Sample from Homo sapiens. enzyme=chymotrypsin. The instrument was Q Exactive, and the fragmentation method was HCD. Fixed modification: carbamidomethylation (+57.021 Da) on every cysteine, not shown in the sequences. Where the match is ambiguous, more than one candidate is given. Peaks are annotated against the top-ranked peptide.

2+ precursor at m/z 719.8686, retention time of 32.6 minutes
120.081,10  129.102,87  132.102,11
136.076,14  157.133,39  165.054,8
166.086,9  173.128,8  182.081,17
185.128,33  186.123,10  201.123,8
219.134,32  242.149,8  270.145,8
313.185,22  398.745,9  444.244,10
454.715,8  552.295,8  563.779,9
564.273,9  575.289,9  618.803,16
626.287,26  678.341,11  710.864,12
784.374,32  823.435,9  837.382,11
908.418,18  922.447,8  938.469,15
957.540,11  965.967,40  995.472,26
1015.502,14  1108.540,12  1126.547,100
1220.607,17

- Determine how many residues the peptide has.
  The peptide is 15 residues long.

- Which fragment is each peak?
  132.102 y_1+ +L
219.134 y_2+ +S
444.244 y_5+ +PGA
1126.547 y_12+
563.779 y_12++
185.128 b_2+ +AL
313.185 b_3+ +Q
823.435 b_8+
938.469 b_9+ +D
575.289 b_12++ +GPG
1220.607 b_13+ +A
201.123 y_2-H2O+
1108.540 y_12-H2O+
618.803 y_13-H2O++
157.133 a_2+
710.864 parent-H2O++
242.149 internal LQ
626.287 internal PGRAED

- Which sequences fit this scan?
  ALQPGRAEDGPGASL
P(correct): 99%
Not ruled out: none in contention

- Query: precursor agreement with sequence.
  Theoretical m/z 719.8679; mass error +1.0 ppm.

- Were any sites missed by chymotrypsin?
  Cleavage did not occur after L2; the total is 1.